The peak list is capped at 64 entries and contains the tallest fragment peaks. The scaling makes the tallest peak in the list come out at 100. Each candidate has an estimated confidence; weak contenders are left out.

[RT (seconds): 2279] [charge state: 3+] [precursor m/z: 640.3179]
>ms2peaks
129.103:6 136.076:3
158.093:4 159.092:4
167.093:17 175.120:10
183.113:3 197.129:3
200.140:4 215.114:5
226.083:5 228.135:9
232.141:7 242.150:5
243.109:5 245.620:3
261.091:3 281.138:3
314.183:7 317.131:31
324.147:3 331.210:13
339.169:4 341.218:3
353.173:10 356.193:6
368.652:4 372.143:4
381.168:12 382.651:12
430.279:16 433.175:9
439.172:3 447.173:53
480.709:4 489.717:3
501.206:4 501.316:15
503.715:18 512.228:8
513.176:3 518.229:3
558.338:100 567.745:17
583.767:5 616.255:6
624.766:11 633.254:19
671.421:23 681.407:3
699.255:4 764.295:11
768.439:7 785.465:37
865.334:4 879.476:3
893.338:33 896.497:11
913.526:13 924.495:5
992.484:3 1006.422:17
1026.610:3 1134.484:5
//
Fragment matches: 158.093 (y1-17) | 159.092 (immonium W) | 167.093 (a1) | 175.120 (y1) | 200.140 (internal-NL-28) | 215.114 (y2-17) | 228.135 (internal-NL) | 232.141 (y2) | 242.150 (internal-LQ) | 243.109 (internal-QN) | 261.091 (internal-ME) | 314.183 (y3-17) | 317.131 (b4^2) | 324.147 (internal-WH) | 331.210 (y3) | 341.218 (internal-LGAV) | 353.173 (a2) | 356.193 (internal-LQN) | 381.168 (b2) | 382.651 (b5^2) | 430.279 (y4) | 439.172 (internal-WHD) | 447.173 (b6^2) | 501.316 (y5) | 503.715 (b7^2) | 513.176 (internal-HDME) | 518.229 (b3) | 558.338 (y6) | 567.745 (b8^2) | 616.255 (b9-17^2) | 624.766 (b9^2) | 633.254 (b4) | 671.421 (y7) | 764.295 (b5) | 768.439 (y8-17) | 785.465 (y8) | 893.338 (b6) | 896.497 (y9-17) | 913.526 (y9) | 1006.422 (b7) | 1026.610 (y10) | 1134.484 (b8)
Likeliest peptide: (+57.02)-HWHDMELQNLGAVVGR
Certainty: 50%
Also possible: H(+57.02)WHDMELQNLGAVVGR (confidence 10%); HWH(+57.02)DMELQNLGAVVGR (confidence 10%); none of these (confidence 30%)
The fragments leave the site open.
Neutral mass: 1917.932 Da

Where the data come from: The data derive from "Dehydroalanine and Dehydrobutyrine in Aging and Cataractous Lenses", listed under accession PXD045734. Sample: Homo sapiens. Conditions of this sample: material: lens fiber cells; extract: urea-insoluble fraction. Proteolysis: trypsin. Setup: Q Exactive, HCD.